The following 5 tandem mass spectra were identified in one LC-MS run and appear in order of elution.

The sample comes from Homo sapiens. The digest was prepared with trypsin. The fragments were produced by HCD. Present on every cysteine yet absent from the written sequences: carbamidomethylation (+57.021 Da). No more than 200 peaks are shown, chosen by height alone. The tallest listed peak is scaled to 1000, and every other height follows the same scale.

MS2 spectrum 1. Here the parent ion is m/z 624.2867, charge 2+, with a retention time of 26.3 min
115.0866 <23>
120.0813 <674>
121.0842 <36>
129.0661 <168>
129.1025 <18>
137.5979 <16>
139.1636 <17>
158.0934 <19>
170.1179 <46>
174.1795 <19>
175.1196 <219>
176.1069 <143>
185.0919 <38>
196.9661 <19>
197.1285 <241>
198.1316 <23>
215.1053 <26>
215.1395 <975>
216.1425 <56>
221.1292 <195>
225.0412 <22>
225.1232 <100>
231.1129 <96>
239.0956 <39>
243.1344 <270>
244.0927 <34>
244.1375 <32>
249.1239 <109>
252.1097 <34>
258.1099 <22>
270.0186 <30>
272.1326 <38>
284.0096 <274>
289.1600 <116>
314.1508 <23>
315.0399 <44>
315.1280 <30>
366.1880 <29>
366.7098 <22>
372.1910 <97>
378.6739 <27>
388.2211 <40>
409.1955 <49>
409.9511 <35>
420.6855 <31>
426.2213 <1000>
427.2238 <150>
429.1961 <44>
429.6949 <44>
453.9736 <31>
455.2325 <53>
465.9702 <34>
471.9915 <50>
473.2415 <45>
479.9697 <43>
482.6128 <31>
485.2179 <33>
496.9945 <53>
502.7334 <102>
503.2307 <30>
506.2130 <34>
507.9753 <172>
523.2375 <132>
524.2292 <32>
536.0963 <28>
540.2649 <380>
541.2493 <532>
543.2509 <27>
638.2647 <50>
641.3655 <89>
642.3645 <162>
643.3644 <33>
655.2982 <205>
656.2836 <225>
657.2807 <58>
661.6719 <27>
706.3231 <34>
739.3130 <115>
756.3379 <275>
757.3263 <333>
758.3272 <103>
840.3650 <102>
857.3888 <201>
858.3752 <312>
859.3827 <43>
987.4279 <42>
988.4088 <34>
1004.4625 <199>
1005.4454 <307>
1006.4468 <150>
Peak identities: y3+ at 426.22, a2+ at 215.14, Imm-F at 120.08, y4+ at 541.25, y6+ at 757.33, y7+ at 858.38, y8+ at 1005.45, b2+ at 243.13, y5+ at 656.28, y1+ at 175.12, int. FT-CO at 221.13, y8+ iso1 at 1006.45, y3+ iso1 at 427.22, y4-H2O+ at 523.24, y2+ at 289.16, y6-H2O+ at 739.31, int. FT at 249.12, y6+ iso1 at 758.33, y7-H2O+ at 840.37, b2-H2O+ at 225.12, b3-H2O+ at 372.19, int. FT-H2O at 231.11, a2+ iso1 at 216.14, y5-H2O+ at 638.26, y3-NH3+ at 409.20, b4-H2O+ at 473.24, y7++ at 429.69, y7+ iso1 at 859.38, y8-H2O+ at 987.43, y2-NH3+ at 272.13, Imm-F iso1 at 121.08, int. HN at 252.11, y8-NH3+ at 988.41, y4-NH3+ at 524.23, b2+ iso1 at 244.14, y7-H2O++ at 420.69, y1-NH3+ at 158.09
Assignment: EIFTTDN(+0.98)HNR (95%)
Modified residues: deamidation on N7

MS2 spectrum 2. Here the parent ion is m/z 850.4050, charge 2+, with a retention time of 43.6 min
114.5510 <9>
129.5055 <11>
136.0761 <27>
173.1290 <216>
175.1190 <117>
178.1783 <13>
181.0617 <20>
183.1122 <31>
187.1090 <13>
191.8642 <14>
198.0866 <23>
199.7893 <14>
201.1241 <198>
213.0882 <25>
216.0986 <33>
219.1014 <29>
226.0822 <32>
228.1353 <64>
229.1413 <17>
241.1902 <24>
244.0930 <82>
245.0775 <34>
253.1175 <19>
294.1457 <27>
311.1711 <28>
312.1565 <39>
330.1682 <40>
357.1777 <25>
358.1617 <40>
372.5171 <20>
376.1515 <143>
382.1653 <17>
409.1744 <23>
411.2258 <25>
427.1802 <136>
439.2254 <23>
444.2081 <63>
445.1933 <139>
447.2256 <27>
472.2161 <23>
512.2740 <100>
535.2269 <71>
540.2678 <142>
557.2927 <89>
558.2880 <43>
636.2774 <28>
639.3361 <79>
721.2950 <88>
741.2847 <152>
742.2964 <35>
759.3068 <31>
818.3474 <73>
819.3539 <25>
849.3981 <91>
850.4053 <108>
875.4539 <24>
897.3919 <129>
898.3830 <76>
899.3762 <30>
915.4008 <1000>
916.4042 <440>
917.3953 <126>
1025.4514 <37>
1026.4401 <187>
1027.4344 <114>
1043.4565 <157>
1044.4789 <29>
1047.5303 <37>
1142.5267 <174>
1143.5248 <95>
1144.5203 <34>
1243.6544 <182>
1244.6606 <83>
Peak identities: y8+ at 915.40, y8+ iso1 at 916.40, a2+ at 173.13, b2+ at 201.12, y9-NH3+ at 1026.44, y10+ at 1142.53, y9+ at 1043.46, b5-H2O+ at 540.27, b4+ at 445.19, b4-H2O+ at 427.18, y8-H2O+ at 897.39, y1+ at 175.12, y9-NH3+ iso1 at 1027.43, p++ at 850.41, y10+ iso1 at 1143.52, y6+ at 721.30, b6-H2O+ at 639.34, y7+ at 818.35, y4+ at 535.23, int. VQ at 228.14, int. LEN(+0.98) at 358.16, b3+ at 330.17, b3-H2O+ at 312.16, y9-H2O+ at 1025.45, int. EN(+0.98) at 245.08, y10+ iso2 at 1144.52, b2-H2O+ at 183.11, y7+ iso1 at 819.35, int. VQ iso1 at 229.14
Assignment: SLEN(+0.98)IVQPPGEMNDR (95%); else SLENIVQPPGEMNDR isolated at M+1 (5%)
A deamidated peptide is hard to tell from a heavier isotope of the unmodified one.
Modified residues: deamidation on N4

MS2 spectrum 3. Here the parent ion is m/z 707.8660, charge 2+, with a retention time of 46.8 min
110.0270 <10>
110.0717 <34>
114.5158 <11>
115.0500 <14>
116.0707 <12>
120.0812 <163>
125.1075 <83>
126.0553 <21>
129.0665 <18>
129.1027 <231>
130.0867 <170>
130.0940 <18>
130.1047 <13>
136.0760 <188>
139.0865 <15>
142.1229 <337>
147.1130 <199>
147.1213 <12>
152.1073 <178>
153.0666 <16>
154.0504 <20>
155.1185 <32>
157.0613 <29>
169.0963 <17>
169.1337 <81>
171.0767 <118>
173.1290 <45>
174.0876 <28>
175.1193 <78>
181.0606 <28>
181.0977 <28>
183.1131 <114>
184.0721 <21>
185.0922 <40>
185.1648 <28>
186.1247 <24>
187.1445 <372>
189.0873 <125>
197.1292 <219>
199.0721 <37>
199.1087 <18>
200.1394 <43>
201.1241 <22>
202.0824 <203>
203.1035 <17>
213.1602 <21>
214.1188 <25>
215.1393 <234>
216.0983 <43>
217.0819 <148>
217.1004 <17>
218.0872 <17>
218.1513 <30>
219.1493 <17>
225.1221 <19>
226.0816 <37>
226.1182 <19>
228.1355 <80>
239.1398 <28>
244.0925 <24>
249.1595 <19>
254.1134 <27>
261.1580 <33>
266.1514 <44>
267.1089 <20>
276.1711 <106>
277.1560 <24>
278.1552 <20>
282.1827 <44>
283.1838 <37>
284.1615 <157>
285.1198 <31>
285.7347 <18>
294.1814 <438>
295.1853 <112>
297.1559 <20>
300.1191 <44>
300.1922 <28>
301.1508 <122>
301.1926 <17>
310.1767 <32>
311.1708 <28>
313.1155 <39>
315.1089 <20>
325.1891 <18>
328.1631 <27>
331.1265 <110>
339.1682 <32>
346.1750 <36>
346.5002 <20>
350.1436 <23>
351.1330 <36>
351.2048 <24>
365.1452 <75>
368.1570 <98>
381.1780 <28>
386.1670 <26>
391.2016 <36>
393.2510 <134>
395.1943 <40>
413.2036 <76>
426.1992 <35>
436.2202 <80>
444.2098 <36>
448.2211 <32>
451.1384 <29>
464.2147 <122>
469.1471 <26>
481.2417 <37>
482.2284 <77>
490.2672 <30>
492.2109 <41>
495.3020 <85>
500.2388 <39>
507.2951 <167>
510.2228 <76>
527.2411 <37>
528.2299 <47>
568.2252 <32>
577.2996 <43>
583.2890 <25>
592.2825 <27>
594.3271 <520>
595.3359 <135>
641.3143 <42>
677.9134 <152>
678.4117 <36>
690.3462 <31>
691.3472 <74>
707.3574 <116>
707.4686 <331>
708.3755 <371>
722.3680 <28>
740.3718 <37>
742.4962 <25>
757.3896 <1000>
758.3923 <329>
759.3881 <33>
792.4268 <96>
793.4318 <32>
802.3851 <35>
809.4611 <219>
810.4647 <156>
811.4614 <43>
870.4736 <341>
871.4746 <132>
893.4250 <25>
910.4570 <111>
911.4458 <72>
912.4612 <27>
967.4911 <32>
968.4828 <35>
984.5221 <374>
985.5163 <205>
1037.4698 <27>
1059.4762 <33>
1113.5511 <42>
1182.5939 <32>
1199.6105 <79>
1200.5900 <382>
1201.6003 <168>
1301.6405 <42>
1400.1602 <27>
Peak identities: y6+ at 757.39, y5+ at 594.33, y2+ at 294.18, y10+ at 1200.59, y8+ at 984.52, a2+ at 187.14, y7+ at 870.47, y6+ iso1 at 758.39, b2+ at 215.14, y1-H2O+ at 129.10, b2-H2O+ at 197.13, int. SN at 202.08, y1+ at 147.11, Imm-Y at 136.08, y1-NH3+ at 130.09, y10+ iso1 at 1201.60, y4+ at 507.30, Imm-F at 120.08, b3-H2O+ at 284.16, int. SQ(+0.98) at 217.08, y5+ iso1 at 595.34, y3+ at 393.25, y7+ iso1 at 871.47, int. TS at 189.09, int. YSNV at 464.21, int. SNV at 301.15, int. TS-H2O at 171.08, y2+ iso1 at 295.19, int. SQ(+0.98)N at 331.13, y2-H2O+ at 276.17, int. NL at 228.14, b4-H2O+ at 413.20, int. YSN at 365.15, b5-NH3+ at 528.23, int. NL-CO at 200.14, y5-NH3+ at 577.30, int. Q(+0.98)N-CO at 216.10, y9+ at 1113.55, y11+ at 1301.64, b6-NH3+ at 641.31, int. SQ(+0.98)N-H2O at 313.12, int. SQ(+0.98)-H2O at 199.07, b5-H2O+ at 527.24, int. NLY at 391.20, int. SQ(+0.98)NL at 444.21, y8-NH3+ at 967.49, int. SNVF at 448.22, y4-NH3+ at 490.27, int. SN-CO at 174.09, y10-NH3++ at 592.28, int. NV at 214.12, int. NV-CO at 186.12, int. Q(+0.98)N at 244.09, y2-NH3+ at 277.16, int. SN-H2O at 184.07, int. SQ(+0.98) iso1 at 218.09, y1-H2O+ iso1 at 130.10
Assignment: LTSQ(+0.98)NLYSNVFK (99%)
Modified residues: deamidation on Q4

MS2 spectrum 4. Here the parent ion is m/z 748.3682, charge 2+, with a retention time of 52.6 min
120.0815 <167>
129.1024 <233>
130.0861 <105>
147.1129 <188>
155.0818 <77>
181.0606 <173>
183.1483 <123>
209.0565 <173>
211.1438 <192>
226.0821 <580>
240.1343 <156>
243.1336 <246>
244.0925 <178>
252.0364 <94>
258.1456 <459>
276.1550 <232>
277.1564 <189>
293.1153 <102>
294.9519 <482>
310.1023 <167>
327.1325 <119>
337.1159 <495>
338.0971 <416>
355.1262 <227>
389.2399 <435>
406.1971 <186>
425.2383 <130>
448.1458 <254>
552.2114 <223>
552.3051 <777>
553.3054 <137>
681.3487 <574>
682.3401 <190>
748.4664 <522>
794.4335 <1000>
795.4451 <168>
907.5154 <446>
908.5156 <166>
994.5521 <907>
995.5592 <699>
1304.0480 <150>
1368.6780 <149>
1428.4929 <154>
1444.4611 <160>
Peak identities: y6+ at 794.43, y8+ at 994.55, y4+ at 552.31, y8+ iso1 at 995.56, b2-H2O+ at 226.08, y5+ at 681.35, y2-H2O+ at 258.15, y7+ at 907.52, y3+ at 389.24, int. LE at 243.13, y1-H2O+ at 129.10, y2+ at 276.16, b3-H2O+ at 355.13, int. YL at 277.16, y1+ at 147.11, int. LEY at 406.20, b2+ at 244.09, y7+ iso1 at 908.52, y4+ iso1 at 553.31, y1-NH3+ at 130.09, int. EY at 293.12
Assignment: ENEQSLLEYLEK isolated at M+1 (90%)
Modified residues: none

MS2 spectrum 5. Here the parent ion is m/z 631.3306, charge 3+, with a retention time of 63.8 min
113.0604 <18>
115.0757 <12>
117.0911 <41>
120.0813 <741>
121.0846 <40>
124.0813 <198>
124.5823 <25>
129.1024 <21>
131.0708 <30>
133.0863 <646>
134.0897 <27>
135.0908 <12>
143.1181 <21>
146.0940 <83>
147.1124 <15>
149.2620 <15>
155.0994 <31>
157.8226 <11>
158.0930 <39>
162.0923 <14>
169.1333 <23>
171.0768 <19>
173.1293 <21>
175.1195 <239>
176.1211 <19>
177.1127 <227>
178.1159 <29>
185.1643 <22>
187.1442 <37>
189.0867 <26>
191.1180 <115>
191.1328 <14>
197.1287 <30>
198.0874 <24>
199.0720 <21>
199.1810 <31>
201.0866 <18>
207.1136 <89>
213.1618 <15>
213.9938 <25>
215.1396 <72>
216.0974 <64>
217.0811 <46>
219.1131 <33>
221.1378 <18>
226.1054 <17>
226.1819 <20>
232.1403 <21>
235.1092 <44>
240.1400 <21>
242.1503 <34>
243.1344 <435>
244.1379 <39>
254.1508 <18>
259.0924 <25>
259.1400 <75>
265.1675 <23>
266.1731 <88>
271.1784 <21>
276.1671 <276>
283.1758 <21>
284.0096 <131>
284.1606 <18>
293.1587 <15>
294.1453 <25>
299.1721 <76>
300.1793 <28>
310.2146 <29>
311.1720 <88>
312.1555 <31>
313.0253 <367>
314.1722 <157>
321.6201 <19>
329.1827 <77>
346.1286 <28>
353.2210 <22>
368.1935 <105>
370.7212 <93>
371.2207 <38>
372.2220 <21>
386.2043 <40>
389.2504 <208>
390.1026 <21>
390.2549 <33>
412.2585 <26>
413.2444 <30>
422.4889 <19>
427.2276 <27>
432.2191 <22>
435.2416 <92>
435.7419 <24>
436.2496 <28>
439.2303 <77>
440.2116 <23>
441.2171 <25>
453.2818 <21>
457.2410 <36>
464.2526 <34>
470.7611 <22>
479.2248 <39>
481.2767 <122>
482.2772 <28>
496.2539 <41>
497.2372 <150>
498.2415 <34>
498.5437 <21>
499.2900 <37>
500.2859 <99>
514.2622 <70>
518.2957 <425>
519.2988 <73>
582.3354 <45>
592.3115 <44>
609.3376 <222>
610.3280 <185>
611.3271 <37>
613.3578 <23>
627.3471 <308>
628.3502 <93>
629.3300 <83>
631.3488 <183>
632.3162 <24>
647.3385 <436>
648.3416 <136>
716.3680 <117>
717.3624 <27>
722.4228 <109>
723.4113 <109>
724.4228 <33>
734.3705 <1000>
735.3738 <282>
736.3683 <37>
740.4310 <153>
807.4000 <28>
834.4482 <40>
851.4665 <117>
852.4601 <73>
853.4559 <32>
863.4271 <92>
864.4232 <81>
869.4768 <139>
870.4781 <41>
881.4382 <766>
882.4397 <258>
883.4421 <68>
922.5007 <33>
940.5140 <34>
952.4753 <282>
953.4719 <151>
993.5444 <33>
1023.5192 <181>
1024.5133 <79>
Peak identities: y6+ at 734.37, y7+ at 881.44, Imm-F at 120.08, y5+ at 647.34, int. LE at 243.13, y4+ at 518.30, b6+ at 627.35, y8+ at 952.48, y6+ iso1 at 735.37, y2+ at 276.17, y7+ iso1 at 882.44, y1+ at 175.12, b6-H2O+ at 609.34, y3+ at 389.25, b6-NH3+ at 610.33, y9+ at 1023.52, int. LEA at 314.17, b7+ at 740.43, y8+ iso1 at 953.47, b5-NH3+ at 497.24, b8+ at 869.48, y5+ iso1 at 648.34, b8-H2O+ at 851.47, int. AF-CO at 191.12, b7-H2O+ at 722.42, b7-NH3+ at 723.41, y4-H2O+ at 500.29, b6+ iso1 at 628.35, y7-H2O+ at 863.43, int. FS-CO at 207.11, b3-H2O+ at 311.17, y5-H2O+ at 629.33, y7-H2O+ iso1 at 864.42, b3+ at 329.18, b4-H2O+ at 439.23, int. IQG at 299.17, y2-NH3+ at 259.14, y4+ iso1 at 519.30, int. LT at 215.14, b5+ at 514.26, y7+ iso2 at 883.44, b2+ at 216.10, int. SE at 217.08, int. FS at 235.11, b5-H2O+ at 496.25, b8+ iso1 at 870.48, int. SIQG at 386.20, Imm-F iso1 at 121.08, y1-NH3+ at 158.09, int. LE iso1 at 244.14, b6-NH3+ iso1 at 611.33, int. LT-CO at 187.14, b4+ at 457.24, int. IQ at 242.15, b5-NH3+ iso1 at 498.24, b9+ at 940.51, y3+ iso1 at 390.25, b9-H2O+ at 922.50, b10-H2O+ at 993.54, int. AF at 219.11, b3-NH3+ at 312.16, int. LT-H2O at 197.13, int. SE-CO at 189.09, int. IQGI at 412.26, int. EE at 259.09, y7++ at 441.22, b2-H2O+ at 198.09, b4-NH3+ at 440.21, y7-H2O++ at 432.22, b2-NH3+ at 199.07, y1+ iso1 at 176.12, int. EA at 201.09
Assignment: QSIQGILEAAFSEELTR (99%)
Modified residues: none